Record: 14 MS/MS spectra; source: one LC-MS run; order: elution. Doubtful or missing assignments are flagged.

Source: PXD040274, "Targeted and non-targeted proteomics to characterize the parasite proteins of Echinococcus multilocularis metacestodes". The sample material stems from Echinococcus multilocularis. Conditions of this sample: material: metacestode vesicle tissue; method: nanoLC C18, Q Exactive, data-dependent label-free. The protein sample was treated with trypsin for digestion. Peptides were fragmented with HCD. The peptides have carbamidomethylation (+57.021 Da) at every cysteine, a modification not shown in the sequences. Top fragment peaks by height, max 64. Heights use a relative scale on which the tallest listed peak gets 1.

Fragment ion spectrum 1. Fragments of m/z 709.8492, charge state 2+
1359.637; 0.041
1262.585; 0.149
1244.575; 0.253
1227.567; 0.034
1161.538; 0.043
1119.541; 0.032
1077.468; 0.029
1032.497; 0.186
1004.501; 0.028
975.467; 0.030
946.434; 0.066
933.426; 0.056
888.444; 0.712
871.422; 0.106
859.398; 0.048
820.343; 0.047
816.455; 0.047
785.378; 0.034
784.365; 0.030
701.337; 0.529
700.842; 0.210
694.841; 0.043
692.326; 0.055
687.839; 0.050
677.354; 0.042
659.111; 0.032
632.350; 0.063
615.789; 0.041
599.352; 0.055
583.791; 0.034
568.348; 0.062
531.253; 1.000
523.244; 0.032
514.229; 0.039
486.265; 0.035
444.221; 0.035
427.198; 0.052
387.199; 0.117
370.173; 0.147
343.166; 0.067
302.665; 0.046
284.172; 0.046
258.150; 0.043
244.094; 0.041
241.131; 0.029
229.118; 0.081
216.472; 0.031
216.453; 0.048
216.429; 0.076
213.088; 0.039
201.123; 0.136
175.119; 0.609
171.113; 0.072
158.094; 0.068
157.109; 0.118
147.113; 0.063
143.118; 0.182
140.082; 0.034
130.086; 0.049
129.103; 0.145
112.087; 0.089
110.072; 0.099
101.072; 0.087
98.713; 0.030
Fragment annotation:
y5 531.253
y1 175.119
y1-H2O 157.109
imm R-NH3 112.087
y1-NH3 158.094
y4-NH3 427.198
y5-NH3 514.229
y4 444.221
y9 975.467
Plausible peptides:
1) RGEVPM(+15.99)ISSPDGR at M+2 [50%]

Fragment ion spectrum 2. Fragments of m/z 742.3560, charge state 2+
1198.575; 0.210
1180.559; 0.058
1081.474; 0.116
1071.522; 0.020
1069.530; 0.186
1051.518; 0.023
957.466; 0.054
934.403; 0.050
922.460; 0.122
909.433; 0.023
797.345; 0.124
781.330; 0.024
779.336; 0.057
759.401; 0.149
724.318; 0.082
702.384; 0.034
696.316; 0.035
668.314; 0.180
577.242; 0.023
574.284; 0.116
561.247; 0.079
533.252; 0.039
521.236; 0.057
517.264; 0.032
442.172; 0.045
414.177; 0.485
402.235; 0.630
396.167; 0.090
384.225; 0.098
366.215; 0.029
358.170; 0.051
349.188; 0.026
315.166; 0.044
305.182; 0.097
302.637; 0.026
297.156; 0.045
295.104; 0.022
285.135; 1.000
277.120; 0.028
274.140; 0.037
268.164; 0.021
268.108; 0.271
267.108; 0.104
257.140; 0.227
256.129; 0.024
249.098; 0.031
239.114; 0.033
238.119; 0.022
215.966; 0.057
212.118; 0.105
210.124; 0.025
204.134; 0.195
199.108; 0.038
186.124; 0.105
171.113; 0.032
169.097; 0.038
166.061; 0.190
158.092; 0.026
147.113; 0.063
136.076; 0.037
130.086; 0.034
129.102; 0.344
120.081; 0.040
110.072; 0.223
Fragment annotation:
b2 285.135
y4 402.235
b3 414.177
y1-H2O 129.102
a2 257.140
imm H 110.072
y11 1198.575
y2 204.134
y10 1069.530
y12++ 668.314
y8 759.401
y9 922.460
b9 1081.474
y6 574.284
y2-H2O 186.124
HE internal 267.108
y4-H2O 384.225
y3 305.182
b3-H2O 396.167
b4 561.247
y1 147.113
y11-H2O 1180.559
GKGD internal 358.170
imm F 120.081
a4 533.252
PT internal 199.108
imm Y 136.076
y7 702.384
y1-NH3 130.086
HE-CO internal 239.114
y5 517.264
PT-CO internal 171.113
HE-H2O internal 249.098
EF internal 277.120
YGK internal 349.188
b6 781.330
PTG internal 256.129
b7 909.433
y10-H2O 1051.518
HEFY internal 577.242
PTG-H2O internal 238.119
Plausible peptides:
1) FHEFYGKGDPTGK at M+1 [99%]
Modifications: none | Elemental formula: C69H95N17O20 | Theoretical neutral mass: 1481.6939 Da | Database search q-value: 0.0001 | Order not shown by the fragments: none

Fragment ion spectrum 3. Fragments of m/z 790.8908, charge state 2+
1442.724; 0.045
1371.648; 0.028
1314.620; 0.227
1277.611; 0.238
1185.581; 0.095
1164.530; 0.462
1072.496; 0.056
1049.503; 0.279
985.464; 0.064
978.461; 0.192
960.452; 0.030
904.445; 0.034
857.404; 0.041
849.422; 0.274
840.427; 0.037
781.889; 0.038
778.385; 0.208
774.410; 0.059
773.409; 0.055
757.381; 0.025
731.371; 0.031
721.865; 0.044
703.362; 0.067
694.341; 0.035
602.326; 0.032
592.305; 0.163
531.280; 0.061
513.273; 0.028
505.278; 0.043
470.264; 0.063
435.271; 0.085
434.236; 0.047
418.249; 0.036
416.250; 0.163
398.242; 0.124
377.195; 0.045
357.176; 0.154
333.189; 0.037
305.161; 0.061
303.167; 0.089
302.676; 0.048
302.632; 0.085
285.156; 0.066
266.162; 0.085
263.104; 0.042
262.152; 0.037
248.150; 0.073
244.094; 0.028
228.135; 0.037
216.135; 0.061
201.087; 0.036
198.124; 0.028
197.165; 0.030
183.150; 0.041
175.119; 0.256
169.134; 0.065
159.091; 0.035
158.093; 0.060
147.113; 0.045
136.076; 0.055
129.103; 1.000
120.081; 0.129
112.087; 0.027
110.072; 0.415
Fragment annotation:
y11 1164.530
y10 1049.503
y8 849.422
y12 1277.611
y7 778.385
y9 978.461
y6 592.305
b4 416.250
b7-H2O++ 357.176
b4-H2O 398.242
b3 303.167
y13++ 703.362
b3-H2O 285.156
b5 531.280
SK internal 216.135
y4 434.236
y5 505.278
y3 333.189
AE internal 201.087
imm W 159.091
y9-H2O 960.452
b5-H2O 513.273
SK-H2O internal 198.124
imm R-NH3 112.087
Plausible peptides:
1) SSKLDAEAWSATSRA at M+1 [99%]
Modifications: none | Elemental formula: C66H106N20O25 | Theoretical neutral mass: 1578.7638 Da | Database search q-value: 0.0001 | Order not shown by the fragments: S13-A15

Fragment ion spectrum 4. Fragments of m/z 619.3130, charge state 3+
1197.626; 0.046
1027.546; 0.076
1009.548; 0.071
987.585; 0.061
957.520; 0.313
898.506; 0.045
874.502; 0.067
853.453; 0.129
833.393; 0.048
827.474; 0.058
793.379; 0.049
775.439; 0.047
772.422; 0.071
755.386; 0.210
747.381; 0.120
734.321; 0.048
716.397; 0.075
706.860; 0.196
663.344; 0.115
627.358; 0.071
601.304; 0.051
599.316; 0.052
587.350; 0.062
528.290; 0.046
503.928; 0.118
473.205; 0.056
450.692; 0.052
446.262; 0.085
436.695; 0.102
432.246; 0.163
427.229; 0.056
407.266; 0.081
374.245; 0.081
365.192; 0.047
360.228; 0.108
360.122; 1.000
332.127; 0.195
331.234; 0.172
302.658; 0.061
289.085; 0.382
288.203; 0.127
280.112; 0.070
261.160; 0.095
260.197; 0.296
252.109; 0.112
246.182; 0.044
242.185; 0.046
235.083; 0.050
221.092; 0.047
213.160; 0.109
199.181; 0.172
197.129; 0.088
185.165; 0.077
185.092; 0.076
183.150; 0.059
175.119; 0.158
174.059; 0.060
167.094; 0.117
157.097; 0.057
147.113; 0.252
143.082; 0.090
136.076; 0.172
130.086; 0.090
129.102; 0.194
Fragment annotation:
y1 147.113
y7-NH3 755.386
y1-H2O 129.102
a2 199.181
y4 432.246
y1-NH3 130.086
y7 772.422
Plausible peptides:
1) LIDPDTGEELPKDPSTK at M+1 [60%]

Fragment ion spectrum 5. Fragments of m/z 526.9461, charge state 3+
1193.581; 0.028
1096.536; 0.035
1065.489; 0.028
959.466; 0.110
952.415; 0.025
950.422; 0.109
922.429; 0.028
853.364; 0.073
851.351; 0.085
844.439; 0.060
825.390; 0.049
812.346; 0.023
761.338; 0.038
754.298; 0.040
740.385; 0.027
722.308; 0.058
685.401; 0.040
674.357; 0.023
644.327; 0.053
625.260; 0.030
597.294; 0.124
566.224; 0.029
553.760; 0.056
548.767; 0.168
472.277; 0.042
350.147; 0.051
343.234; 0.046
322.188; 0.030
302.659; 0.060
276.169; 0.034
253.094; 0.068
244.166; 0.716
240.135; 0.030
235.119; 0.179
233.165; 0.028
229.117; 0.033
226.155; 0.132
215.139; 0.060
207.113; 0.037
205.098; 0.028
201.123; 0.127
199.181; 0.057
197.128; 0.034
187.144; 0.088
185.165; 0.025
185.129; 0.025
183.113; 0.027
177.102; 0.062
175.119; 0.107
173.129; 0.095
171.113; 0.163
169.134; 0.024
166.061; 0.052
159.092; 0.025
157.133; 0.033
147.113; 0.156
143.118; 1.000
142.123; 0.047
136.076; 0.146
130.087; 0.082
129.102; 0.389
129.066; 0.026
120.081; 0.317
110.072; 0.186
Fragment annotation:
a2 143.118
y2 244.166
y1-H2O 129.102
imm H 110.072
PH internal 235.119
y10++ 548.767
b2 171.113
y1 147.113
y2-H2O 226.155
SL internal 201.123
y11++ 597.294
y9 959.466
SL-CO internal 173.129
IT-CO internal 187.144
y1-NH3 130.087
HD internal 253.094
y8 844.439
IT internal 215.139
y6 644.327
PHD internal 350.147
y3 343.234
y4 472.277
y10 1096.536
VP internal 197.128
EV internal 229.117
y11 1193.581
y7-NH3 740.385
SL-H2O internal 183.113
VP-CO internal 169.134
Plausible peptides:
1) GIITPHDSLGDEVPK at M+1 [99%]
Modifications: none | Elemental formula: C69H112N18O24 | Theoretical neutral mass: 1576.8097 Da | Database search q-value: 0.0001 | Order not shown by the fragments: G1-I2, I3-T4, S8-L9, G10-D11

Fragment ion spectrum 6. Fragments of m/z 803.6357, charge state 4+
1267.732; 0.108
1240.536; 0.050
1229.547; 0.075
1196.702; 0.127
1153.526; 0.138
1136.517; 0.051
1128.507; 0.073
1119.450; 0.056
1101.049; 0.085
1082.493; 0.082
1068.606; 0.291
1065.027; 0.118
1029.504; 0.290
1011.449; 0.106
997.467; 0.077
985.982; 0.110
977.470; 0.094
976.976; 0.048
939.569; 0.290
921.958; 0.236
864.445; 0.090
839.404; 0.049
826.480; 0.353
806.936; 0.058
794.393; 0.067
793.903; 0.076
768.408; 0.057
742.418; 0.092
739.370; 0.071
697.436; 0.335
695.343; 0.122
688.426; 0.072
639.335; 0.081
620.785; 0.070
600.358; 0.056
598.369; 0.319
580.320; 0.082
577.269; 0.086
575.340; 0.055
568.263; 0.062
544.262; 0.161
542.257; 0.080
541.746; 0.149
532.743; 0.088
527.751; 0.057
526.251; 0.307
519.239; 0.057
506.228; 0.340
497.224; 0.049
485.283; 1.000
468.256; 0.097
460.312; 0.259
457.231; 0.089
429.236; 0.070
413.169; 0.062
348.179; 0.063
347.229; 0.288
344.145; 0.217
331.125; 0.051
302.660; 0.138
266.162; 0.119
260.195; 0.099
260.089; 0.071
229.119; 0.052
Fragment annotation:
y4 485.283
y7 826.480
b10++ 506.228
y6 697.436
y5 598.369
y9 1068.606
y8 939.569
y18++ 1029.504
y16++ 921.958
b11++ 541.746
b12 1153.526
y10 1196.702
b6 695.343
b2 266.162
y19++ 1065.027
y17++ 985.982
y11 1267.732
b10 1011.449
y4-NH3 468.256
y17-NH3++ 977.470
y13++ 742.418
y15++ 864.445
b11-H2O++ 532.743
b12++ 577.269
b11 1082.493
b5 580.320
N(+0.98)GS internal 260.089
b13++ 620.785
b6++ 348.179
b12-H2O++ 568.263
y14++ 806.936
EV internal 229.119
b12-NH3 1136.517
SQD internal 331.125
b10-H2O++ 497.224
b8 839.404
y17-H2O++ 976.976
Plausible peptides:
1) HKSQVN(+0.98)GSGDAASQDDESEAKELEVIPNVR at M+1 [90%]
Modifications: deamidation on N6 | Elemental formula: C131H212N40O54 | Theoretical neutral mass: 3209.5073 Da | Order not shown by the fragments: H1-K2, S3-V5, G7-S8, G9-D10, S18-E19, P27-R30

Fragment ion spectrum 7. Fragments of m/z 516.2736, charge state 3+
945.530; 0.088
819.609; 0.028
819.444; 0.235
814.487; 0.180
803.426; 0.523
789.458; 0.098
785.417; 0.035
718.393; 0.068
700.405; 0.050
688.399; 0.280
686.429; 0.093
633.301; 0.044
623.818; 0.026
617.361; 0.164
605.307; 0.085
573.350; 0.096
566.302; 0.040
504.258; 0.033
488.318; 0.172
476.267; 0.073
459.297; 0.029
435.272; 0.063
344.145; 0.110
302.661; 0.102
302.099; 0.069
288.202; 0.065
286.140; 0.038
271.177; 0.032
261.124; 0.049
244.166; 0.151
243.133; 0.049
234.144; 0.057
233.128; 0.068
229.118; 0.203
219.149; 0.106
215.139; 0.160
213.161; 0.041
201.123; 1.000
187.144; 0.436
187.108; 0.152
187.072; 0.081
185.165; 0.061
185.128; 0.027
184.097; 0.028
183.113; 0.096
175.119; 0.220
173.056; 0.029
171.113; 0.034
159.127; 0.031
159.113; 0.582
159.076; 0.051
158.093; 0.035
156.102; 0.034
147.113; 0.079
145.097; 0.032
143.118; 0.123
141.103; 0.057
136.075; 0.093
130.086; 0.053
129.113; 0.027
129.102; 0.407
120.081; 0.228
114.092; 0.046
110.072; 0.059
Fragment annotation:
a2 159.113
y1-H2O 129.102
y8 814.487
b2 187.108
y5 573.350
y6 686.429
y9 945.530
y1 147.113
y1-NH3 130.086
y11++ 566.302
y4 459.297
imm R 129.113
y12++ 623.818
Plausible peptides:
1) SVLDGEMGAINGVRK at M+1 [98%]
Modifications: none | Elemental formula: C64H112N20O22S | Theoretical neutral mass: 1544.7981 Da | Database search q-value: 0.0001 | Order not shown by the fragments: S1-V2, G5-E6, G8-A9, G12-R14

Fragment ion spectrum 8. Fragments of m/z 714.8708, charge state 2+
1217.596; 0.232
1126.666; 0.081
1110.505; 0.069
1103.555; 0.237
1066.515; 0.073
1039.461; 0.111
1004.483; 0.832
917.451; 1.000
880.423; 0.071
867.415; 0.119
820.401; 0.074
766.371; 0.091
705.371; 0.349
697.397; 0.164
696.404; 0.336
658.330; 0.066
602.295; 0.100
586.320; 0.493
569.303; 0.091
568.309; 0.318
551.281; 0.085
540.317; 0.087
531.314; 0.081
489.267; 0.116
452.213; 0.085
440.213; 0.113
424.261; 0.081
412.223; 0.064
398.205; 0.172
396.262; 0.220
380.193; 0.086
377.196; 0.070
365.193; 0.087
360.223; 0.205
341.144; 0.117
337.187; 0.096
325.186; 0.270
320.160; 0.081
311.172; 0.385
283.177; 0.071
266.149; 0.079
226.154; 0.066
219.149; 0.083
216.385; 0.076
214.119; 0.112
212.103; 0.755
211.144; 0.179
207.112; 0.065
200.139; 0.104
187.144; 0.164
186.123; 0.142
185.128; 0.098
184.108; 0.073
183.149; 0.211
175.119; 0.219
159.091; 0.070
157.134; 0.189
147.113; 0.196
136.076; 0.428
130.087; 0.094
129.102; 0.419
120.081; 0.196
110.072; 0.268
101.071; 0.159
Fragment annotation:
y8 917.451
y9 1004.483
PNV internal 311.172
y6 705.371
b3 325.186
y10 1103.555
y11 1217.596
y1 175.119
a2 183.149
b2 211.144
PNVS internal 398.205
imm Q 101.071
y7 820.401
y3 377.196
Plausible peptides:
1) LPNVSPDTVQAMR at M+1 [99%]
Modifications: none | Elemental formula: C60H102N18O20S | Theoretical neutral mass: 1426.7238 Da | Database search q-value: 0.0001 | Order not shown by the fragments: L1-P2, T8-Q10, A11-M12

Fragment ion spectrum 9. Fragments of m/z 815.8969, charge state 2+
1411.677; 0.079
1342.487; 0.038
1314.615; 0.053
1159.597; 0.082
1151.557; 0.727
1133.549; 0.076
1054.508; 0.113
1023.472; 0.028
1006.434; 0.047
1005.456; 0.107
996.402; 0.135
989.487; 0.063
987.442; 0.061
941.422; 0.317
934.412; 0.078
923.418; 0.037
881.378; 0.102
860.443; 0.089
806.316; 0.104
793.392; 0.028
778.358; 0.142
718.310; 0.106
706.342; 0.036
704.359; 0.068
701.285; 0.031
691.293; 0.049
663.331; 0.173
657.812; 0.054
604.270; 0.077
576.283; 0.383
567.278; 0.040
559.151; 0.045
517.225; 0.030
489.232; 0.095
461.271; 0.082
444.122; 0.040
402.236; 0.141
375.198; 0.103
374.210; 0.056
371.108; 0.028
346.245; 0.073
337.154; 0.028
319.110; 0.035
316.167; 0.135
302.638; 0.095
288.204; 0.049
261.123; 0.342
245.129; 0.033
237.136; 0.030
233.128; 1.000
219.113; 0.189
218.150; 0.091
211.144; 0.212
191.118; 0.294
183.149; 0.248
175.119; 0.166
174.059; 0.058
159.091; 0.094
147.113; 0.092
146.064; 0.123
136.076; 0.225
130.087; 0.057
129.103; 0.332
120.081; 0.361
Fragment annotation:
PY-CO internal 233.128
y10 1151.557
b5 576.283
imm F 120.081
PY internal 261.123
y1-H2O 129.103
y8 941.422
a2 191.118
PL-CO internal 183.149
imm Y 136.076
PL internal 211.144
b2 219.113
y6 663.331
y7 778.358
b3 316.167
PLYD internal 489.232
y1 147.113
y2 218.150
y4 461.271
y12 1411.677
y10-H2O 1133.549
y3 346.245
y1-NH3 130.087
YPL internal 374.210
y11++ 657.812
y11 1314.615
PLYDSD internal 691.293
y10-H2O++ 567.278
y8-H2O 923.418
y12++ 706.342
FP internal 245.129
Plausible peptides:
1) AFPYPLYDSDDKAK at M+1 [99%]
Modifications: none | Elemental formula: C76H108N16O24 | Theoretical neutral mass: 1628.7722 Da | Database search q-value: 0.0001 | Order not shown by the fragments: A1-F2, S9-D10

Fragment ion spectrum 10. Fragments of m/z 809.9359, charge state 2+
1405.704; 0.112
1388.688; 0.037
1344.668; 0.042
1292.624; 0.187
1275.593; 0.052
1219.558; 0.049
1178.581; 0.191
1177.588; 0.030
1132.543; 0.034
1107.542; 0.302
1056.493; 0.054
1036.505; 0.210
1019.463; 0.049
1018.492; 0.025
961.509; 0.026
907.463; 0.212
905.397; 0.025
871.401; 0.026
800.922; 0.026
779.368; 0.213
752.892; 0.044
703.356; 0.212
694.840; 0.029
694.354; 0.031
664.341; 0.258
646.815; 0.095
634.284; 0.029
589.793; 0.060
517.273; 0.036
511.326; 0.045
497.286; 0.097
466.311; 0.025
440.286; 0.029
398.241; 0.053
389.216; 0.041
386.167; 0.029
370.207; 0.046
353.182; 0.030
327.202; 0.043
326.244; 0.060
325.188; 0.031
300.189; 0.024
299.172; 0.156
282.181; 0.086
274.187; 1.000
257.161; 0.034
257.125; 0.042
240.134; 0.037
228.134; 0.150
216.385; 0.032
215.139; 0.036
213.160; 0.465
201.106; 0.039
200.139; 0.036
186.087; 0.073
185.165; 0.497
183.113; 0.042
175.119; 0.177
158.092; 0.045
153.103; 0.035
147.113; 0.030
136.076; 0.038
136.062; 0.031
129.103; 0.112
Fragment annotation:
y2 274.187
a2 185.165
b2 213.160
y9 1107.542
y5 664.341
y6 779.368
y12++ 703.356
y7 907.463
y8 1036.505
y10 1178.581
y11 1292.624
y1 175.119
LNA internal 299.172
LN internal 228.134
y12 1405.704
y11++ 646.815
NA internal 186.087
y10++ 589.793
b3 326.244
VLNA internal 398.241
y11-NH3 1275.593
LNAA internal 370.207
y1-NH3 158.092
b5 511.326
y13++ 752.892
VLN internal 327.202
NAA internal 257.125
b12 1344.668
y3 389.216
y12-NH3 1388.688
y4 517.273
LN-CO internal 200.139
y2-NH3 257.161
y12-H2O++ 694.354
NAAE internal 386.167
b4 440.286
y12-NH3++ 694.840
prec-NH3++ 800.922
y8-H2O 1018.492
Plausible peptides:
1) LVLNAAEKDFQDVR at M+1 [99%]
Modifications: none | Elemental formula: C71H116N20O23 | Theoretical neutral mass: 1616.8522 Da | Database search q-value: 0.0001 | Order not shown by the fragments: none

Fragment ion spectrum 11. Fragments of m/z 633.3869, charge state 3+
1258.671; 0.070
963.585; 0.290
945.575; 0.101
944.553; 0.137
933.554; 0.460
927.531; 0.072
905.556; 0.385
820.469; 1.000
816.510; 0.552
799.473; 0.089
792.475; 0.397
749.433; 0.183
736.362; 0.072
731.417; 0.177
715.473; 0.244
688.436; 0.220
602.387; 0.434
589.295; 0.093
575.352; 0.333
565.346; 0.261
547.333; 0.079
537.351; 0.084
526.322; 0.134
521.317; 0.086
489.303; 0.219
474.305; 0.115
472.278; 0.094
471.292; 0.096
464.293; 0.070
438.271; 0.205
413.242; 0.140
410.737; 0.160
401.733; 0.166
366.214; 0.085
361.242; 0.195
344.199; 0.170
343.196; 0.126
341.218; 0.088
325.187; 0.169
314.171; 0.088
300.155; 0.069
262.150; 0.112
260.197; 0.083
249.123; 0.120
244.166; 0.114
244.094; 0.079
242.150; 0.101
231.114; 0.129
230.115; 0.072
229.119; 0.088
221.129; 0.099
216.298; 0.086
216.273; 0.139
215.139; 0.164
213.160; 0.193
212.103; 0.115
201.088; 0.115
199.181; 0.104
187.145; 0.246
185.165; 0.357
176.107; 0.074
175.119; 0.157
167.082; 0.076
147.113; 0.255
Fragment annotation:
b8 820.469
y7 816.510
b9 933.554
y5 602.387
a8 792.475
a9 905.556
y8 963.585
b5 565.346
y1 147.113
LT-CO internal 187.145
y6 715.473
y4 489.303
y3 361.242
b7 749.433
b7-H2O 731.417
IQT-H2O internal 325.187
b8-H2O++ 401.733
LT internal 215.139
b8++ 410.737
FT-H2O internal 231.114
IQT internal 343.196
FT internal 249.123
QT-H2O internal 212.103
IQ internal 242.150
y8-H2O 945.575
FT-CO internal 221.129
y4-H2O 471.292
y4-NH3 472.278
b7-H2O++ 366.214
a5 537.351
y2 260.197
b5-H2O 547.333
b3++ 176.107
QT internal 230.115
b4 464.293
Plausible peptides:
1) RPPLTPSAIFTLIQTIK at M+2 [99%]
Modifications: none | Elemental formula: C89H150N22O23 | Theoretical neutral mass: 1895.1244 Da | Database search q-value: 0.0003 | Order not shown by the fragments: R1-P3, P6-S7

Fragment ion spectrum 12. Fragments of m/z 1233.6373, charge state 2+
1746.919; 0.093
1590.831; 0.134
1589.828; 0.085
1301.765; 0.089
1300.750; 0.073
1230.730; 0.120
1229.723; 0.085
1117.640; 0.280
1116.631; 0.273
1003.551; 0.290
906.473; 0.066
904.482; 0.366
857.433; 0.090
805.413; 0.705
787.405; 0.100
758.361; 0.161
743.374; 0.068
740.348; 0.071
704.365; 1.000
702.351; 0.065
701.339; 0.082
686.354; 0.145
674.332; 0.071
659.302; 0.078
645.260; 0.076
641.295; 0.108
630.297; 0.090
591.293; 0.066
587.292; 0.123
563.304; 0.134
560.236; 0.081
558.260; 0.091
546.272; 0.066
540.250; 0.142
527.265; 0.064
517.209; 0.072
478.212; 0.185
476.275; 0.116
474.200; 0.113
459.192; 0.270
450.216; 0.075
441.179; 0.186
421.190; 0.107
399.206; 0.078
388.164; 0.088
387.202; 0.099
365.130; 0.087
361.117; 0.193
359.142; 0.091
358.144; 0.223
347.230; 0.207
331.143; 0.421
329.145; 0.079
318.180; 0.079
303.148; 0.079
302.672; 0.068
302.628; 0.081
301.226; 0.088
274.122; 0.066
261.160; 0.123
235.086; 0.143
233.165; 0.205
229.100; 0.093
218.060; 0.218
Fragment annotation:
y6 704.365
y7 805.413
LCG internal 331.143
y8 904.482
y9 1003.551
y10 M+1 1117.640
y10 1116.631
TPME internal 459.192
PME internal 358.144
CG internal 218.060
y3 347.230
a2 233.165
CEA internal 361.117
b4 478.212
b8-H2O 758.361
y6-H2O 686.354
y14 M+1 1590.831
a5 563.304
b2 261.160
y11 M+1 1230.730
y4 476.275
CEAI internal 474.200
b3 421.190
y7-H2O 787.405
PM internal 229.100
PMETV internal 558.260
b9-H2O 857.433
CGLG internal 388.164
y11 1229.723
y14 1589.828
b7-H2O 701.339
a4 450.216
y12 1300.750
b5 591.293
LC internal 274.122
Plausible peptides:
1) FLCGLGAGVCEAILVVTPMETVK at M+2 [99%]
Modifications: only the fixed ones | Elemental formula: C109H182N26O32S3 | Theoretical neutral mass: 2463.2576 Da | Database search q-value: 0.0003 | Order not shown by the fragments: F1-L2, G6-V9, C10-E11, P18-M19, T21-K23

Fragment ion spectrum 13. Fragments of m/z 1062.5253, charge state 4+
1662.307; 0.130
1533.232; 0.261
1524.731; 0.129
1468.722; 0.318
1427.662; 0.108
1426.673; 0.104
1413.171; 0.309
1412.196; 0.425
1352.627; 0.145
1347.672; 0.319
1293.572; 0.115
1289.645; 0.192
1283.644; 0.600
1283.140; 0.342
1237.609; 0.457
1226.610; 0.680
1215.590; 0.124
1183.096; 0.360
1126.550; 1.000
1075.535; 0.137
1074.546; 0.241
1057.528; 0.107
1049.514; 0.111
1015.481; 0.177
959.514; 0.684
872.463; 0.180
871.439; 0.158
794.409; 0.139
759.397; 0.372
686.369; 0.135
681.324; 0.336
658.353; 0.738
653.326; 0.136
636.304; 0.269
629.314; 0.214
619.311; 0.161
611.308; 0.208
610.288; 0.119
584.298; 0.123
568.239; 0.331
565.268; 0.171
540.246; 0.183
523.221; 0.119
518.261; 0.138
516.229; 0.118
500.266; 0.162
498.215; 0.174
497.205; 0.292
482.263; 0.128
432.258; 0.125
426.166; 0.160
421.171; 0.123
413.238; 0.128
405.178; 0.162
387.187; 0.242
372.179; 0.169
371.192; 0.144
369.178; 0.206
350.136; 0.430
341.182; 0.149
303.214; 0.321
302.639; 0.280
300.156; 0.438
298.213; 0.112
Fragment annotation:
y19++ 1126.550
y5 658.353
y8 959.514
y21++ 1226.610
y22++ M+1 1283.644
y10 1237.609
DAL internal 300.156
YDA internal 350.136
y24++ 1412.196
y6 759.397
y20++ 1183.096
y22++ 1283.140
b6 681.324
b5 568.239
y2 303.214
y23++ 1347.672
y25++ 1468.722
b4 497.205
y26++ 1533.232
EEK internal 387.187
y9 1074.546
EEK-H2O internal 369.178
a5 540.246
ELE internal 372.179
y10++ 619.311
FYD internal 426.166
y11 1352.627
y6-H2O++ 371.192
b7 794.409
a6 653.326
y26-NH3++ 1524.731
DALL internal 413.238
y3 432.258
ALL internal 298.213
b10-H2O 1049.514
prec-H2O++++ 1057.528
Plausible peptides:
1) AFYDALLESGLELEELSLPRPESYGIDYDSLTPEEKR at M+2 [99%]
Modifications: none | Elemental formula: C190H290N44O66 | Theoretical neutral mass: 4244.0689 Da | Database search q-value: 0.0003 | Order not shown by the fragments: A1-D4, E8-L11, P19-I26, S30-L31, P33-E34, K36-R37

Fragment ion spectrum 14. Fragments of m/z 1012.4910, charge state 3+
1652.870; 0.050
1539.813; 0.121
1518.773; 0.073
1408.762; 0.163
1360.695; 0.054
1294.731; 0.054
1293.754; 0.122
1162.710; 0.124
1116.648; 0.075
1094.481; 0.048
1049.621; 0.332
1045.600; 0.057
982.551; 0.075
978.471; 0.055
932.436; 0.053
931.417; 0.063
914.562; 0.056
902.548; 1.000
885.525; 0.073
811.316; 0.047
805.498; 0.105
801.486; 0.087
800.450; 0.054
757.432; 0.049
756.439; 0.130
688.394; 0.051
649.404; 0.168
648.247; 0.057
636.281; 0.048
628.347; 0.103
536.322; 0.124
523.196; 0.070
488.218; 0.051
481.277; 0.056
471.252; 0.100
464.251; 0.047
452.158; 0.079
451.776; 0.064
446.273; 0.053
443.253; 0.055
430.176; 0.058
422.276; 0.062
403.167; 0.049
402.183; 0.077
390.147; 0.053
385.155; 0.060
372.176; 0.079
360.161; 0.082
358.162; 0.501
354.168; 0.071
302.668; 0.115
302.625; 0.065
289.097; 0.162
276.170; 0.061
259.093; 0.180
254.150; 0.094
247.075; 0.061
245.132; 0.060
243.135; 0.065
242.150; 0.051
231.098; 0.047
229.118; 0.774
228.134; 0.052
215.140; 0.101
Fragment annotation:
y8 902.548
b2 229.118
b3 358.162
y9 1049.621
EE internal 259.093
y5 649.404
y12 1408.762
CQ internal 289.097
y10 1162.710
y4 536.322
y11 1293.754
y13 1539.813
y7 805.498
PGVLNF internal 628.347
EL-CO internal 215.140
b4 471.252
PGV internal 254.150
LMD internal 360.161
YCQ internal 452.158
EEL internal 372.176
CQL internal 402.183
y8-NH3 885.525
EEL-H2O internal 354.168
AYCQ internal 523.196
EL internal 243.135
y8++ 451.776
b9 931.417
y3 422.276
FK internal 276.170
MD internal 247.075
LM internal 245.132
ELC-H2O internal 385.155
PGVLN internal 481.277
a4 443.253
CTGA internal 390.147
LN internal 228.134
QL internal 242.150
QLMD internal 488.218
y14 1652.870
ELC internal 403.167
b10 1094.481
EE-CO internal 231.098
Plausible peptides:
1) VEELCTGAAYCQLMDMLFPGVLNFKK at M+1 [99%]
Modifications: only the fixed ones | Elemental formula: C135H212N32O39S4 | Theoretical neutral mass: 3033.4472 Da | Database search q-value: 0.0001 | Order not shown by the fragments: V1-E2, C5-A9, C11-Q12, G20-V21, F24-K26